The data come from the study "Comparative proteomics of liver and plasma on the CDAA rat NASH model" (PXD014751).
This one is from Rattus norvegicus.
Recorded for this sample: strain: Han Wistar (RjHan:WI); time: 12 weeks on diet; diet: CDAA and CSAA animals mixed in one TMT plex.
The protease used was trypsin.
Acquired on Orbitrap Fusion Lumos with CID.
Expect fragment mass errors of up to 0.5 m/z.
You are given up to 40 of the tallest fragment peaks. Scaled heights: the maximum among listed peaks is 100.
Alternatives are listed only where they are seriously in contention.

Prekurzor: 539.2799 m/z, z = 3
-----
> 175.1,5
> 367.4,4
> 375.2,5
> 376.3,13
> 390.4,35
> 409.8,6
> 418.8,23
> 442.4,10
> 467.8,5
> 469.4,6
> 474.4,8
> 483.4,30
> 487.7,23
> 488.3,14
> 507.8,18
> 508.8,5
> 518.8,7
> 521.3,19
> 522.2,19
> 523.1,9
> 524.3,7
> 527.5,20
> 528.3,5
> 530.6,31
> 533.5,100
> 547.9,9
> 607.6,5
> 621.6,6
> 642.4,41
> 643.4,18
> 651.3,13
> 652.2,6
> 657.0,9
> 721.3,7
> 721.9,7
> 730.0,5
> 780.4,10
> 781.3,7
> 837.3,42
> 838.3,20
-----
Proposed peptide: (tmt)-ALIDHGEEFAER (0.99)
Modifications: a TMT 6/10/11-plex tag on the N-terminus | Chemical formula: C68[13C]4H111N18[15N]O23 | Monoisotopic mass: 1614.8205 Da | Mass error: -1.6 ppm | Matched intensity: 70% | Cleavages seen: 8 of 11 | Residues whose order the peaks leave open: A1-D4
Identified fragments:
-----
> 175.1,5 y1
> 367.4,4 ?
> 375.2,5 y3
> 376.3,13 ?
> 390.4,35 b5++
> 409.8,6 b6-H2O++
> 418.8,23 b6++
> 442.4,10 ?
> 467.8,5 ?
> 469.4,6 ?
> 474.4,8 b7-H2O++
> 483.4,30 b7++
> 487.7,23 y8++
> 488.3,14 ?
> 507.8,18 ?
> 508.8,5 ?
> 518.8,7 ?
> 521.3,19 ?
> 522.2,19 y4
> 523.1,9 ?
> 524.3,7 ?
> 527.5,20 ?
> 528.3,5 ?
> 530.6,31 ?
> 533.5,100 precursor-H2O+++
> 547.9,9 b8++
> 607.6,5 ?
> 621.6,6 b9++
> 642.4,41 b4
> 643.4,18 b4 13C
> 651.3,13 y5
> 652.2,6 y5 13C
> 657.0,9 b10++
> 721.3,7 b11++
> 721.9,7 ?
> 730.0,5 ?
> 780.4,10 y6
> 781.3,7 y6 13C
> 837.3,42 y7
> 838.3,20 y7 13C
-----